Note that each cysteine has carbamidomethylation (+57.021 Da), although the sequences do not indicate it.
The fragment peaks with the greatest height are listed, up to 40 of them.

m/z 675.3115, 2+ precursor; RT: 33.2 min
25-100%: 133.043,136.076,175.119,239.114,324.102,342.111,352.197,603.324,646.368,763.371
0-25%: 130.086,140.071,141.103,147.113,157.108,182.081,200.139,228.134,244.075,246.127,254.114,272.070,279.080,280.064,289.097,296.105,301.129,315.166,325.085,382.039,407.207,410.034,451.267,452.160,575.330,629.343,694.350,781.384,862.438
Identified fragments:
- y1 +Y, 182.081
- y2 +C, 342.111
- b2 +HT, 239.114
- b3 +I, 352.197
- b4 +V, 451.267
- b7 +GAD, 694.350
- b8 +S, 781.384
- y2-H2O, 324.102
- y3-H2O, 452.160
- b8-H2O, 763.371
- b9-H2O, 862.438
- internal-VGA, 228.134
- internal-SVQ, 315.166
- imm. C(cam), 133.043
- imm. Y, 136.076
Best candidate: HTIVGADSVQCY
How sure: near certain
Chemical formula: C57H88N16O20S
Calculated mass: 1348.6082 Da
Intensity explained: 47%
Bond coverage: 7 of 11
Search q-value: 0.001
Source protein: Complement factor H (CFH, F7E3H8)
Taxon: Equus caballus
Order not fixed by the main ion series: H1-T2, G5-D7, V9-Q10

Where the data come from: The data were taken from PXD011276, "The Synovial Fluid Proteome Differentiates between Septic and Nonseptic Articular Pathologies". The sample comes from Equus caballus. Recorded for this sample: material: synovial fluid; health: healthy; collection: post mortem, abattoir; extract: ProteoMiner low-abundance protein enrichment, on-bead tryptic digest. The proteins had been digested by trypsin. The mass spectrometer was Q Exactive.